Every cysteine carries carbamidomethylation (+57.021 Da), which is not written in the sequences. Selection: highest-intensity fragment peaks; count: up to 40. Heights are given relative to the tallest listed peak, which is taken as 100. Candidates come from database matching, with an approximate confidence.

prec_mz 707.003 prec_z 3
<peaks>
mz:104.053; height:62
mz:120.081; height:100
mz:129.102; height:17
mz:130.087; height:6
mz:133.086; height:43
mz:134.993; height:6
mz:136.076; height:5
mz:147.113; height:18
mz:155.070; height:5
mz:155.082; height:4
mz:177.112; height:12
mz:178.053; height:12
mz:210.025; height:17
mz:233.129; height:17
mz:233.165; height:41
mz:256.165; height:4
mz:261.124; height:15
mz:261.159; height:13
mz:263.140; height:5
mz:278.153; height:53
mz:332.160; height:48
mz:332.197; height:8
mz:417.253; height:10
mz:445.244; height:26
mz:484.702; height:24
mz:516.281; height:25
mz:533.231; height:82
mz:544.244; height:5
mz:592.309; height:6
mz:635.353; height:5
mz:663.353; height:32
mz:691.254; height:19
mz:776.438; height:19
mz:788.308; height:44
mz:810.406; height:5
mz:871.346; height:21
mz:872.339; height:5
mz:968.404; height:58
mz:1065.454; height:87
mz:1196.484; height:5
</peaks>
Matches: {"LFPYALAFMPPGYEEDMK": 0.99}
Chemical formula: C101H143N19O27S2 | Intensity explained: 81% | Backbone bonds with an ion: 9 of 17 | Taxon: Homo sapiens | Order taken from the database: L1-F2, P3-A5, L6-A7, G12-D16
Ions assigned:
  104.053 immonium M
  120.081 immonium F
  129.102 y1-H2O
  130.087 y1-NH3
  136.076 immonium Y
  147.113 y1
  155.082 internal PG
  233.165 a2
  256.165 internal ALA
  261.124 y2-NH3
  261.159 b2
  278.153 y2
  332.160 internal PYA
  332.197 internal LAF
  445.244 internal PYAL
  484.702 y8^2+
  516.281 internal PYALA
  533.231 y9^2+
  592.309 b5
  663.353 internal PYALAF
  691.254 internal PGYEED
  776.438 b7
  871.346 y7
  968.404 y8
  1065.454 y9
  1196.484 y10

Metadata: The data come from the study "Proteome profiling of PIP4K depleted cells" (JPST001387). The sample originates from Homo sapiens. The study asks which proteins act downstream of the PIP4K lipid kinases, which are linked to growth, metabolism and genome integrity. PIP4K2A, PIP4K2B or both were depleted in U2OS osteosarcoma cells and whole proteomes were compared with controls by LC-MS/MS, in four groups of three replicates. The proteins were cleaved with trypsin. Measured on Q Exactive.